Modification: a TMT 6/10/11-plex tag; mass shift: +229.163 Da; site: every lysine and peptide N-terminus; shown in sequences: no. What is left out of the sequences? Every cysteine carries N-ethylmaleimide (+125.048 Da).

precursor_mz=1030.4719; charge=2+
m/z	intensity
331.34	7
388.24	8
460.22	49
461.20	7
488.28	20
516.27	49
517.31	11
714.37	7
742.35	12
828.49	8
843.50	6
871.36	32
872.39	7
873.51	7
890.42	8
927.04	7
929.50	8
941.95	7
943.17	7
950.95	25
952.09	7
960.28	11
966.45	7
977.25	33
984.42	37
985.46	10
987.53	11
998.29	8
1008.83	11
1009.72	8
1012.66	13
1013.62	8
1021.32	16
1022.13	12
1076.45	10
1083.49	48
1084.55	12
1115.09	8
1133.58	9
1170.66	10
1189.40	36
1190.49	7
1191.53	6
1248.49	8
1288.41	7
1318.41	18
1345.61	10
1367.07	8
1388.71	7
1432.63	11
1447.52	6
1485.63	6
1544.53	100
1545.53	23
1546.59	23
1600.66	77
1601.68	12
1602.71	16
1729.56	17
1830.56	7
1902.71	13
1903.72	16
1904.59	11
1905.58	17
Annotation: 460.22 y3 +CGR, 890.42 y6 +CSD, 977.25 y7 +S, 1076.45 y8 +V, 1189.40 y9 +L, 1318.41 y10 +E, 1447.52 y11 +E, 1544.53 y12 +P, 1729.56 y14 +GQ, 388.24 b2 +TG, 516.27 b3 +Q, 742.35 b5 +PE, 871.36 b6 +E, 984.42 b7 +L, 1083.49 b8 +V, 1170.66 b9 +S, 1485.63 b11 +CS, 1600.66 b12 +D, 960.28 y7-NH3, 966.45 b7-H2O, 488.28 a3, 714.37 a5, 1021.32 prec-H2O 2+, 461.20 y3 isotope, 517.31 b3 isotope, 872.39 b6 isotope, 985.46 b7 isotope, 1084.55 b8 isotope, 1190.49 y9 isotope, 1545.53 y12 isotope, 1601.68 b12 isotope
Leading candidate: TGQPEELVSCSDCGR (very strong)
Formula: C81[13C]4H135N22[15N]O32S2
Calculated monoisotopic mass: 2058.9189 Da
Error: +5.0 ppm
Share of listed intensity explained: 68%
Organism: Mus musculus

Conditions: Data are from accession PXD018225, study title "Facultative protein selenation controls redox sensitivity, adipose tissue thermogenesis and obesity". The biological source of the sample is Mus musculus. Protease: trypsin. Instrument: LTQ Orbitrap Velos (fragmentation by CID). Expect fragment mass errors of up to 0.5 m/z.